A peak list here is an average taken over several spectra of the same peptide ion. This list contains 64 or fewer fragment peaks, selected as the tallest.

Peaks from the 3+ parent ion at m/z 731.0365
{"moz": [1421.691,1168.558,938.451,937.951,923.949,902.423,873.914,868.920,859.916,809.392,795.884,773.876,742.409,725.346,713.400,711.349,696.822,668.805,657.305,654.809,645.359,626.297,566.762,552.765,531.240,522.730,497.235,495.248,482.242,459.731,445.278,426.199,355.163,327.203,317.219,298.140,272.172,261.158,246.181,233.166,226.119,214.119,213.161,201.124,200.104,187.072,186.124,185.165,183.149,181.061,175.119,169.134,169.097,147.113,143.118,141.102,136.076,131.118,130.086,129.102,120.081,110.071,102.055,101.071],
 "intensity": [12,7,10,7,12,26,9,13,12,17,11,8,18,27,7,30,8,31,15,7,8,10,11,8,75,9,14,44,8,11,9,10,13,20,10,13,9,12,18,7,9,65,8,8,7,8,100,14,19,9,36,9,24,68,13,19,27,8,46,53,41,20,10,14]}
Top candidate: NVLQPIGWDAFGLPAEGAAVK plus a potassium ion in place of a proton (+37.956 Da), site not determined, probable, 90%
Protein's organism: Escherichia coli
Peak annotations: {"y1": 147.113, "y2": 246.181, "y3": 317.219, "y5": 445.278, "y7": 645.359, "y8": 742.409, "y17++": 868.920, "b2": 214.119, "b3": 327.203, "y1-H2O": 129.102, "y1-NH3": 130.086, "y17-H2O++": 859.916, "y18-H2O++": 923.949, "a2": 186.124, "GAA internal": 200.104, "PAE internal": 298.140, "PAEG internal": 355.163, "PAEGA internal": 426.199, "PAEGAA internal": 497.235, "immonium Q": 101.071, "immonium E": 102.055, "immonium F": 120.081}

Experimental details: Sampled organism(s): Escherichia coli. Fragmentation: HCD.